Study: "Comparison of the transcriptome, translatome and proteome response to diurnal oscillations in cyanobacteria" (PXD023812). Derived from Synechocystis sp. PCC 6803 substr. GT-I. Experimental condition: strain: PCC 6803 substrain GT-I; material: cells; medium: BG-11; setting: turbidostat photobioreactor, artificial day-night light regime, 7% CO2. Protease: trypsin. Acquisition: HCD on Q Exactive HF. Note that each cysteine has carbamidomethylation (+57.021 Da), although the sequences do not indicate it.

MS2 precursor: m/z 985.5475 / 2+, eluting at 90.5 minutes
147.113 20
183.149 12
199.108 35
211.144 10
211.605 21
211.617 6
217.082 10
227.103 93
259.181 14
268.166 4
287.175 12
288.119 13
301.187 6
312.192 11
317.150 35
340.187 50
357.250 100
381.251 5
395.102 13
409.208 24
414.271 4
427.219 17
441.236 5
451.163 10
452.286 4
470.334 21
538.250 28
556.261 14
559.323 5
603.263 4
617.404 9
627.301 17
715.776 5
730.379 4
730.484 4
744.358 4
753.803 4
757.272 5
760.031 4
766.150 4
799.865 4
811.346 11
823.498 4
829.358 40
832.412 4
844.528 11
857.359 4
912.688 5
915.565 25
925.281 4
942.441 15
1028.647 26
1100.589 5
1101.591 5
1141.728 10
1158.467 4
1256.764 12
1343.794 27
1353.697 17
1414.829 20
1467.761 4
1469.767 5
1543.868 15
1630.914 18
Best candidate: (+26.02)-EALSEASDIIANLFIPLK
Match confidence: probable
Alternatives: none
Theoretical neutral mass: 1969.0772 Da
Intensity explained: 77%
Bond coverage: 15 of 17
Observed mass: 1969.080 Da
Peak labels: 147.113 y1 | 357.250 y3 | 470.334 y4 | 617.404 y5 | 730.484 y6 | 844.528 y7 | 915.565 y8 | 1028.647 y9 | 1141.728 y10 | 1256.764 y11 | 1343.794 y12 | 1414.829 y13 | 1543.868 y14 | 1630.914 y15 | 227.103 b2 | 340.187 b3 | 427.219 b4 | 556.261 b5 | 627.301 b6 | 829.358 b8 | 942.441 b9 | 1353.697 b13 | 409.208 b4-H2O | 538.250 b5-H2O | 811.346 b8-H2O | 199.108 a2 | 312.192 a3 | 183.149 int(IP-CO) | 211.144 int(IP) | 217.082 int(SE) | 288.119 int(SEA)